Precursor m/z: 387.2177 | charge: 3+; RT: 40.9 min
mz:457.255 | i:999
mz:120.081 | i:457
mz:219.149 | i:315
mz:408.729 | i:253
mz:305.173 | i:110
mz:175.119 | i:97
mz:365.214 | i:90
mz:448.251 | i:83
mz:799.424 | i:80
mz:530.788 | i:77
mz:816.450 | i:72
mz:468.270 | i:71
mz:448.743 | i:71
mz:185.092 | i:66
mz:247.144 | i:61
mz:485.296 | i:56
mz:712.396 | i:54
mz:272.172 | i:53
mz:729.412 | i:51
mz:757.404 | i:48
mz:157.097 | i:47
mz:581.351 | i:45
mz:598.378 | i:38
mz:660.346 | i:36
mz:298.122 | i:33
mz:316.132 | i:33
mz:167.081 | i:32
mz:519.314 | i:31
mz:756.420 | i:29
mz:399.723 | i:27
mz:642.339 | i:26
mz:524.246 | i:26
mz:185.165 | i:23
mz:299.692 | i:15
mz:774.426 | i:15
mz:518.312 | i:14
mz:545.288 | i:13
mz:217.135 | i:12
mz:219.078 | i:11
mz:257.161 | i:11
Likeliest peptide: VFPSMIGRPR (99%)
Elemental formula: C52H86N16O12S | Explained intensity: 93% | Residues the ladder does not order: G7-R8
Fragment annotation: Imm-F at 120.081 | int. PS-CO at 157.097 | int. PS-H2O at 167.081 | y1 at 175.119 | int. PS at 185.092 | int. SM at 219.078 | a2 at 219.149 | b2 at 247.144 | y2 at 272.172 | int. PSM-H2O at 298.122 | y5++ at 299.692 | y8+++ at 305.173 | int. PSM at 316.132 | y6++ at 365.214 | y7-H2O++ at 399.723 | y7++ at 408.729 | y8-H2O++ at 448.251 | y8-NH3++ at 448.743 | y8++ at 457.255 | y4-NH3 at 468.270 | y4 at 485.296 | y9++ at 530.788 | y5-NH3 at 581.351 | y5 at 598.378 | int. PSMIGR at 642.339 | y6-NH3 at 712.396 | y6 at 729.412 | y7-NH3 at 799.424 | y7 at 816.450

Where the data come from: Material from Homo sapiens was analysed. The data were collected using HCD fragmentation.